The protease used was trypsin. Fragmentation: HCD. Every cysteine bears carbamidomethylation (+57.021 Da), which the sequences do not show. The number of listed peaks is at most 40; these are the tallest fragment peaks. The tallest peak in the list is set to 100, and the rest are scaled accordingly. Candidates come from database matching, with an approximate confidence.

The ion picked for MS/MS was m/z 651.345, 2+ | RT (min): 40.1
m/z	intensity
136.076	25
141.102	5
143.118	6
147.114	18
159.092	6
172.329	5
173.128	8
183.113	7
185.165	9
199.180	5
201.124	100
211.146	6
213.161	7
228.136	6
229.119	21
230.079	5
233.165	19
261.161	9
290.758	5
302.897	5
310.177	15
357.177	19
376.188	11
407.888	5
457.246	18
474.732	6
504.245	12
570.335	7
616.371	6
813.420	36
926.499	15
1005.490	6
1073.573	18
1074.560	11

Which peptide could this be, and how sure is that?
DIFINEIFYK
Match probability: 0.99
Other possibilities: none close

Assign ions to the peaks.
imm(Y) 136.076 | y1 147.114 | a2 201.124 | int. IN 228.136 | b2 229.119 | int. IF-CO 233.165 | int. IF 261.161 | y2 310.177 | int. INE 357.177 | b3 376.188 | y3 457.246 | int. FINE 504.245 | y4 570.335 | y6 813.420 | y7 926.499 | y8 1073.573